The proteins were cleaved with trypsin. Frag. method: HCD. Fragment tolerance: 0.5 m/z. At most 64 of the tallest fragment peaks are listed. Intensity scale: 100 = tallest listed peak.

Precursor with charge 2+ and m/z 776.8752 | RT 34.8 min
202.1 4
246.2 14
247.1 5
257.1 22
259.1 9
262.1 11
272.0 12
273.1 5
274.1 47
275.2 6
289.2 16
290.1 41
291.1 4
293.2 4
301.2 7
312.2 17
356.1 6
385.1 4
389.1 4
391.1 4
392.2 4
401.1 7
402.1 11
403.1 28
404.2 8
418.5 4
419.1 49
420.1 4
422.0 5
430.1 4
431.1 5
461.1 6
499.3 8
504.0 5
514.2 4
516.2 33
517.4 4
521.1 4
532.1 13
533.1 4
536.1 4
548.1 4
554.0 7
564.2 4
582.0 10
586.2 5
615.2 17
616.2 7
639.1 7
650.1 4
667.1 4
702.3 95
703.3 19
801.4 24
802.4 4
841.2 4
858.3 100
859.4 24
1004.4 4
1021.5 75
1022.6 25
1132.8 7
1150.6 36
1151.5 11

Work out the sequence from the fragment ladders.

Precursor m/z 776.8752 at 2+ works out to 1551.736 Da neutral mass.

y series, read from the C-terminus, starting from water plus a proton (19.018):
y2 289.2: +270.2 = possibly N + R
y3 402.1: +112.9 = L/I
y4 516.2: +114.1 = N
y5 615.2: +99.0 = V
y6 702.3: +87.1 = S
y7 801.4: +99.1 = V
y8 858.3: +56.9 = G
y9 1021.5: +163.2 = Y
y10 1150.6: +129.1 = E
Mass difference, last y ion to MH+: 402.1 = a gap, not read here

In the b series, reading runs from the N-terminus and begins at a proton (1.007):
b2 274.1: +273.1 = possibly C(+57.02) + L/I, or S + W
b3 403.1: +129.0 = E
b4 532.1: +129.0 = E

What the steps support is {273.1}EEYGVSVNL{270.2}; they leave the rest open. Read L as L or I.

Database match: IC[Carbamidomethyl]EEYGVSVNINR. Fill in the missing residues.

Gap 273.1 -> IC[Carbamidomethyl] (273.115)
Gap 270.2 -> NR (270.144)
Calculated mass 1551.735 Da; observed 1551.736 Da.

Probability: 99%
Peak labels: 246.2 -> a_2 | 272.0 -> y_2-NH3 | 274.1 -> b_2 | 289.2 -> y_2 | 402.1 -> y_3 | 403.1 -> b_3 | 404.2 -> b_3 M+1 | 499.3 -> y_4-NH3 | 514.2 -> b_4-H2O | 516.2 -> y_4 | 517.4 -> y_4 M+1 | 532.1 -> b_4 | 533.1 -> b_4 M+1 | 615.2 -> y_5 | 616.2 -> y_5 M+1 | 702.3 -> y_6 | 703.3 -> y_6 M+1 | 801.4 -> y_7 | 802.4 -> y_7 M+1 | 858.3 -> y_8 | 859.4 -> y_8 M+1 | 1021.5 -> y_9 | 1022.6 -> y_9 M+1 | 1150.6 -> y_10